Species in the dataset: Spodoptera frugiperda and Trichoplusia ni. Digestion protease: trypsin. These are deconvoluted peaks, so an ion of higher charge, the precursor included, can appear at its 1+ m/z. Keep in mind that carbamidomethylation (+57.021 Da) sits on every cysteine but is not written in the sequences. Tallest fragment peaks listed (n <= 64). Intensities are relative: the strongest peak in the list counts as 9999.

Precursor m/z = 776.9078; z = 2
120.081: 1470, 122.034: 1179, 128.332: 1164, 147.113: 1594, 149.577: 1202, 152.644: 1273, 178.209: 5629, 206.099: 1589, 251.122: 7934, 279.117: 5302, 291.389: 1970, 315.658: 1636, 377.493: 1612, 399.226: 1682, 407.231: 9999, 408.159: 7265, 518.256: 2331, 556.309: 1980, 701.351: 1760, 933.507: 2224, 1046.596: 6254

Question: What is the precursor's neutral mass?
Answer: That works out to 1551.801 Da: (m/z − 1.00728) × 2.

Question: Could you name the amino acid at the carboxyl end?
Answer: K = lysine.

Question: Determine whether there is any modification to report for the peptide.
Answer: No reportable modification.

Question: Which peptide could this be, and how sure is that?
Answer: MFEVLADVLQPYK
Certainty: 99%
Other possibilities: none close

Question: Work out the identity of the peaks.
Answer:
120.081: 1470 [immonium F], 122.034: 1179 [?], 128.332: 1164 [?], 147.113: 1594 [y1], 149.577: 1202 [?], 152.644: 1273 [?], 178.209: 5629 [?], 206.099: 1589 [?], 251.122: 7934 [a2], 279.117: 5302 [b2], 291.389: 1970 [?], 315.658: 1636 [?], 377.493: 1612 [?], 399.226: 1682 [internal VLAD], 407.231: 9999 [y3], 408.159: 7265 [b3], 518.256: 2331 [?], 556.309: 1980 [?], 701.351: 1760 [?], 933.507: 2224 [y8], 1046.596: 6254 [y9]

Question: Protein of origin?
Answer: Sugar transporter SWEET (LOC113504634, A0A7E5WRA9, Trichoplusia ni), residues 1 to 13.

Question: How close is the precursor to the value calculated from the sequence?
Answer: Error +0.2 ppm vs. calculated m/z 776.9076.

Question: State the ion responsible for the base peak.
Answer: m/z 407.231: y3, the last 3 residues (PYK), charge 1+.